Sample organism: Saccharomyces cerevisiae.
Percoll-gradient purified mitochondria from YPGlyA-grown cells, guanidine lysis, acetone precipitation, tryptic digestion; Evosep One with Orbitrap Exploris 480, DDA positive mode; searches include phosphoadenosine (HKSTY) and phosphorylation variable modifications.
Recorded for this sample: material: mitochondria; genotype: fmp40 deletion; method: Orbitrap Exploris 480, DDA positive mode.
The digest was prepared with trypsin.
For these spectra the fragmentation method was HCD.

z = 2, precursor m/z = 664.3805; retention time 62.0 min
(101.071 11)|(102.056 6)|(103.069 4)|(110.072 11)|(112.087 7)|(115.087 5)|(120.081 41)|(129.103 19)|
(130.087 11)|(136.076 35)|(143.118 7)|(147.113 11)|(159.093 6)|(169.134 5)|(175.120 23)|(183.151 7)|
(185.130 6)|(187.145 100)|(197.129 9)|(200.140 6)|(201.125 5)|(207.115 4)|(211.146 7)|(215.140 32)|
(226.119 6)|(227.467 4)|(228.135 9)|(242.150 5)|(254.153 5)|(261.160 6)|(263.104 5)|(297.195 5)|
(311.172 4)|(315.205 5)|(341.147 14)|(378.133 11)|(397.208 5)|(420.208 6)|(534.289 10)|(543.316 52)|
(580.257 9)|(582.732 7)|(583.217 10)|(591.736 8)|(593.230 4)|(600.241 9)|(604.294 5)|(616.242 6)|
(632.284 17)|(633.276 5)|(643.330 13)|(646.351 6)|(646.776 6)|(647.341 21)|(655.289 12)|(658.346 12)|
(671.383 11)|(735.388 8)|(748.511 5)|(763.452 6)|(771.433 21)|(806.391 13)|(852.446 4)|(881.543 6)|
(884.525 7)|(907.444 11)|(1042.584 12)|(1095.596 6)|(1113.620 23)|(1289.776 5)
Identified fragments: 129.10 is y1-H2O, 130.09 is y1-NH3, 147.11 is y1, 187.15 is a2, 197.13 is b2-H2O, 215.14 is b2, 242.15 is int(IAG), 397.21 is int(DPLA), 543.32 is y5, 658.35 is y6, 771.43 is y7, 1042.58 is y10, 1113.62 is y11
Call: TIAGTILDPLADK (near certain, 99%)
PTMs: none
Molecular formula: C59H102N14O20
Monoisotopic mass: 1326.7395 Da
Precursor error: +5.2 ppm
Matched intensity: 38%
Backbone bonds with an ion: 6 of 12
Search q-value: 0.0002
Protein match: Cardiolipin synthase (CMP-forming) (CRD1, Q07560)
Location: 122-134
Species: Saccharomyces cerevisiae
Observed mass: 1326.746 Da
Order not fixed by the main ion series: T1-I2, G4-I6, P9-D12